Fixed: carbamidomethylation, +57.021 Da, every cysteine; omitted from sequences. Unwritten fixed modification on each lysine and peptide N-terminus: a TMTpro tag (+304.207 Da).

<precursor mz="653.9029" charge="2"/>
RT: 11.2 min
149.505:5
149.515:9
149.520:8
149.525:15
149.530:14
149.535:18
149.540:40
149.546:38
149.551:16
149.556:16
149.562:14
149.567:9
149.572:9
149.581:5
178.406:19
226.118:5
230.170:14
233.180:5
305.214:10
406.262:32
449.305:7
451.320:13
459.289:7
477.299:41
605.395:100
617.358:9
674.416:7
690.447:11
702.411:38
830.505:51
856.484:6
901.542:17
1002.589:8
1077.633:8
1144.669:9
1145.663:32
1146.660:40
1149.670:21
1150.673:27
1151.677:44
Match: TAPQPGK
Confidence in the match: 0.90
Modifications: only the fixed ones | Calculated mass: 1305.7902 Da | Precursor error: +0.8 ppm | Cleavages seen: 4 of 6 | Protein match: Filamin-A (FLNA, P21333) | Species: Homo sapiens | Observed mass: 1305.791 Da | Termini: one end was not made by the enzyme | Order not shown by the fragments: P3-Q4, P5-G6
Ions assigned: intact tag (305.21), b1 (406.26), a2 (449.31), y1 (451.32), b2-18 (459.29), b2 (477.30), y3 (605.40), a4 (674.42), b4 (702.41), y5 (830.51), b6 (856.48), y6 (901.54)

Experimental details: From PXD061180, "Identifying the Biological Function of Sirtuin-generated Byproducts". Sample from Homo sapiens. Experimental condition: strain: HCT116; material: cell lysate; extract: soluble fraction after 48-58 °C heat gradient; multiplexed treatments: water control, O-acetyl-ADP-ribose, ADP-ribose, nicotinamide, NAD, AMP (1 mM each). The peptides come from proteins digested with trypsin. MS/MS on Orbitrap Fusion Lumos, fragmentation by HCD.